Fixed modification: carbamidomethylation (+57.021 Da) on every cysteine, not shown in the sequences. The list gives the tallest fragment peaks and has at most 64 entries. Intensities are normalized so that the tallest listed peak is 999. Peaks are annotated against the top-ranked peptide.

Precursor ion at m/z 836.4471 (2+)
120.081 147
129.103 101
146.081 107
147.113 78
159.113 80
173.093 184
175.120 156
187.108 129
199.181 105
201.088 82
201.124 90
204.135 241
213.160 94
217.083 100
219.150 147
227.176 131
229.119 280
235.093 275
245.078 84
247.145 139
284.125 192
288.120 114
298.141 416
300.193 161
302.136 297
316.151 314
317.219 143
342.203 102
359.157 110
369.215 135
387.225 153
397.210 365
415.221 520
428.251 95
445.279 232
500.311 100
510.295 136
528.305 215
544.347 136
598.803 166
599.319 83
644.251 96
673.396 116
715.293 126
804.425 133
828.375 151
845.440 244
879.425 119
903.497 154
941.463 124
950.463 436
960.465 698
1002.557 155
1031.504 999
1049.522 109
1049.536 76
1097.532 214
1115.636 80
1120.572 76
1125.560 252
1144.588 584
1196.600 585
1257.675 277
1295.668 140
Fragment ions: {"147.113": "y1 +K", "204.135": "y2 +G", "317.219": "y3 +I", "445.279": "y4 +Q", "544.347": "y5 +V", "673.396": "y6 +E", "845.440": "y8 +GD", "960.465": "y9 +N[Deamidated]", "1031.504": "y10 +A", "1144.588": "y11 +L", "1257.675": "y12 +L", "229.119": "b2 +ID", "316.151": "b3 +S", "415.221": "b4 +V", "528.305": "b5 +L", "129.103": "y1-H2O", "187.108": "y2-NH3", "300.193": "y3-NH3", "428.251": "y4-NH3", "298.141": "b3-H2O", "397.210": "b4-H2O", "510.295": "b5-H2O", "201.124": "a2", "387.225": "a4", "500.311": "a5", "199.181": "internal LL-CO", "213.160": "internal VL", "217.083": "internal DE-CO", "227.176": "internal LL", "245.078": "internal DE", "284.125": "internal DSV-H2O", "302.136": "internal DSV"}
Top hit: IDSVLLAN[Deamidated]GDEVQIGK, almost certain, 99%
Mods: deamidation on N8 | Theoretical neutral mass: 1670.8727 Da | Intensity explained: 61% | Bond coverage: 13 of 15 | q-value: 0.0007 | Taxon: Streptomyces rimosus | Residues the ladder does not order: I1-D2, G9-D10

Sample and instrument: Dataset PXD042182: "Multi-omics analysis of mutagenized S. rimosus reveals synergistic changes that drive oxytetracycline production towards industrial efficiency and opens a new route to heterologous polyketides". Organism of origin: Streptomyces rimosus subsp. rimosus. Sample details: material: cells. Protease for the digest: trypsin. Mass spectrometer: Q Exactive HF. Fragment m/z values are singly charged equivalents where a charge could be assigned, and as recorded otherwise.